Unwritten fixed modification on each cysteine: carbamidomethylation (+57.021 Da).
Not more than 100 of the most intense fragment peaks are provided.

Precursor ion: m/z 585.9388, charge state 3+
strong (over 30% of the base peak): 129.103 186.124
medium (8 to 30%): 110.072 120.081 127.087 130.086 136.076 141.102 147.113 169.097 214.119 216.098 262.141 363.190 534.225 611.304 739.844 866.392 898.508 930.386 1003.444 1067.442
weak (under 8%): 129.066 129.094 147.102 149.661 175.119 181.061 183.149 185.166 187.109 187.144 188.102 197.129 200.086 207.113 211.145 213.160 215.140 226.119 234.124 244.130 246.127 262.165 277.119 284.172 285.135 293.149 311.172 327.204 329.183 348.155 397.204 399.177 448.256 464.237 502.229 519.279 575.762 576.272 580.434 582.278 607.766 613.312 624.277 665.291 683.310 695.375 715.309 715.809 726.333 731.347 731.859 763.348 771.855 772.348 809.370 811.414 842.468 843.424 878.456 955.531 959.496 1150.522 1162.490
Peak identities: 147.113: y1, 262.141: y2, 363.190: y3, 464.237: y4, 611.304: y5, 726.333: y6, 930.386: y8, 1067.442: y9, 534.225: y9^2+, 607.766: y10^2+, 715.309: y12^2+, 771.855: y13^2+, 214.119: b2, 327.204: b3, 129.103: y1-H2O, 130.086: y1-NH3, 244.130: y2-H2O, 809.370: y7-CH4SO, 866.392: y8-CH4SO, 1003.444: y9-CH4SO, 502.229: y9-CH4SO^2+, 1150.522: y10-CH4SO, 575.762: y10-CH4SO^2+, 683.310: y12-CH4SO^2+, 763.348: y13-NH3^2+, 186.124: a2, 185.166: internal VL-CO, 187.144: internal LT-CO, 188.102: internal TN-CO, 197.129: internal LT-H2O, 213.160: internal VL, 215.140: internal LT, 216.098: internal TN, 285.135: internal FH, 311.172: internal LTN-H2O, 329.183: internal LTN, 399.177: internal NFH, 110.072: immonium H, 120.081: immonium F, 715.809: y12^2+ isotope
Leading candidate: NVLTNFHGM(ox)DFTTDK (prob. 99%)
Modified residues: oxidation on M9
Formula: C76H114N20O26S
Calculated mass: 1754.7934 Da
Error: +0.7 ppm
Explained intensity: 69%
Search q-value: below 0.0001
Measured neutral mass: 1754.795 Da

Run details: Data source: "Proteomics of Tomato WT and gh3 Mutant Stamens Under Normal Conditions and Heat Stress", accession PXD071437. The sample analysed here came from Solanum lycopersicum. Experimental condition: strain: Micro-Tom; material: stamens from 10 mm floral buds. Enzymatic digestion was performed using trypsin. Tandem mass spectra were obtained on Q Exactive.